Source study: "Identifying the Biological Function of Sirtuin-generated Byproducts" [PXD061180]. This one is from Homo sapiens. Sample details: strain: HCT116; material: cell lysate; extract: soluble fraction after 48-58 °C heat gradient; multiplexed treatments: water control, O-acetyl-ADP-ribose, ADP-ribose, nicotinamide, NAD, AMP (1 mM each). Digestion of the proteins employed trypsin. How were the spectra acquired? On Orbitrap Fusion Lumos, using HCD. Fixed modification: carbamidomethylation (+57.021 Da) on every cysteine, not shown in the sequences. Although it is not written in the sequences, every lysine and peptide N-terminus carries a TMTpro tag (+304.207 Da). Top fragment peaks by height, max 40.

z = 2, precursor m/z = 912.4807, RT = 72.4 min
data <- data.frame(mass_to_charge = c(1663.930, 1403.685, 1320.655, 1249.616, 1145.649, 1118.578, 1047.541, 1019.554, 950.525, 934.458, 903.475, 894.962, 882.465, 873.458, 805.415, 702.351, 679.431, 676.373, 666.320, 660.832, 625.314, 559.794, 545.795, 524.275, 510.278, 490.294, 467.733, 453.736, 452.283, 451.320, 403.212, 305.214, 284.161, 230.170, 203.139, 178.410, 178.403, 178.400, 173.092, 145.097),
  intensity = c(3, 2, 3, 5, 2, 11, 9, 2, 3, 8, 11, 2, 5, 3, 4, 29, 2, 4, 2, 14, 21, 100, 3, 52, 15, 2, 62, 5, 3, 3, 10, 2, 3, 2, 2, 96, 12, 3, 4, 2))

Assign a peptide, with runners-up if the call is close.
FSHEEIAMATVTAL
Confidence: almost certain, 99%

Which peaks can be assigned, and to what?
145.097 int(AT-CO), 173.092 int(AT), 203.139 y2, 305.214 whole tag, 452.283 b1, 559.794 b7 2+, 625.314 b8 2+, 660.832 b9 2+, 676.373 b3, 702.351 b10-H2O 2+, 805.415 b4, 903.475 precursor-H2O 2+, 934.458 b5, 1019.554 a6, 1047.541 b6, 1118.578 b7, 1249.616 b8, 1320.655 b9, 1403.685 b10-H2O

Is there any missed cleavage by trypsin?
None present.

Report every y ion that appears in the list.
y2.

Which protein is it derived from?
Fructose-bisphosphate aldolase A (ALDOA, P04075), residues 244 to 257.